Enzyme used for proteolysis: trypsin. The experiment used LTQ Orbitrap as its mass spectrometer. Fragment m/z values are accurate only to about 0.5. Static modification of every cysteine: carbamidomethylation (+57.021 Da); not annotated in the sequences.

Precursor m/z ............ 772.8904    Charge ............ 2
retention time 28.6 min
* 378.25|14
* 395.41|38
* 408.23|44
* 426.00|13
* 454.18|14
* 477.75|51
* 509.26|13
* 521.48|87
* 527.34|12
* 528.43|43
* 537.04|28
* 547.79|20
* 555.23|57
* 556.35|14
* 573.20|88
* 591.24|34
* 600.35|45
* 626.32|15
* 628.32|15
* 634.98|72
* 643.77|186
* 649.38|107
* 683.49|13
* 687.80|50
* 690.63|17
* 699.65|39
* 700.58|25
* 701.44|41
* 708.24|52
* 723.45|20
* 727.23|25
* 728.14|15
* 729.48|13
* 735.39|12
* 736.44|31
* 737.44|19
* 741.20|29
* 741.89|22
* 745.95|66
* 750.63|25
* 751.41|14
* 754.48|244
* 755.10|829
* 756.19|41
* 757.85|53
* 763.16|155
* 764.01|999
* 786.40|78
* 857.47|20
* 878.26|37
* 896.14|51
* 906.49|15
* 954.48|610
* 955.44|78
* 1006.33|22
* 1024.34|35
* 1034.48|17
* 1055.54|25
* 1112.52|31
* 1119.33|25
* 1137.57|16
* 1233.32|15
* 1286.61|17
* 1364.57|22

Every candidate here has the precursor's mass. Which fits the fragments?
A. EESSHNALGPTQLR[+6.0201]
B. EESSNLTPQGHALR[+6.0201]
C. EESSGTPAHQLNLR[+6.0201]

Choose C, EESSGTPAHQLNLR[+6.0201]. b and y ions with a match: 11 for A, 10 for B and 22 for C.

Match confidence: 99%
Fragment ions: prec-H2O^2+ (764.01); y8 (954.48); y12^2+ (643.77); y5 (649.38); b6-H2O (573.20); y4 (521.48); y8 13C (955.44); y6 (786.40); y13^2+ (708.24); y8^2+ (477.75); y11^2+ (600.35); y3 (408.23); y9^2+ (528.43); b9-H2O (878.26); b10 (1024.34); b6 (591.24); y10 (1112.52); b8-H2O (741.20); y9 (1055.54); b10-H2O (1006.33); b13 (1364.57); y7 (857.47)